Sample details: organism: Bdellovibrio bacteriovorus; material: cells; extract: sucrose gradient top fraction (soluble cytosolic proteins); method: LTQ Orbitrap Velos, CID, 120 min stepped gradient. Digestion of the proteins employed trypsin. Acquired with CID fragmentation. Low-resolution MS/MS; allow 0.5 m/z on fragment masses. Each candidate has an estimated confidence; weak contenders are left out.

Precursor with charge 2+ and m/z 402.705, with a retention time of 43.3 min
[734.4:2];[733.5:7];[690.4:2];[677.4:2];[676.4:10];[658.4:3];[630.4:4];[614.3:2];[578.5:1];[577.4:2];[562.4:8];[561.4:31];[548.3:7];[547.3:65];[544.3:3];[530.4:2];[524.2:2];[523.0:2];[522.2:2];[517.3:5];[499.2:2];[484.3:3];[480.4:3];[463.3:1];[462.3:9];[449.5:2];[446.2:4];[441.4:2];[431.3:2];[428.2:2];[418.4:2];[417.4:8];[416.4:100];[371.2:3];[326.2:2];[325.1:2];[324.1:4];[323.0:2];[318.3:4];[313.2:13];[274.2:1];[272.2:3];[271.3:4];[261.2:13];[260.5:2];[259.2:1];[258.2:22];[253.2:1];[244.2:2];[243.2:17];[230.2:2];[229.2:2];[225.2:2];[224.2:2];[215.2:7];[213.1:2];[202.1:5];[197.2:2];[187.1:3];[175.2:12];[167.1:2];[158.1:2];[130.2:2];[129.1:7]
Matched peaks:
175.2 y1+ +R
416.4 y4+ +GAL
547.3 y5+ +M
676.4 y6+ +E
733.5 y7+ +G
129.1 b2+ +AG
258.2 b3+ +E
446.2 b5+ +MG
517.3 b6+ +A
630.4 b7+ +L
271.3 y2-NH3+
658.4 y6-H2O+
371.2 b4-H2O+
230.2 a3+
417.4 y4+ M+1
548.3 y5+ M+1
677.4 y6+ M+1
734.4 y7+ M+1
Likeliest peptide: AGEMGALR [99%]
Mods: none
Intensity explained: 59%
Cleavages seen: 7 of 7
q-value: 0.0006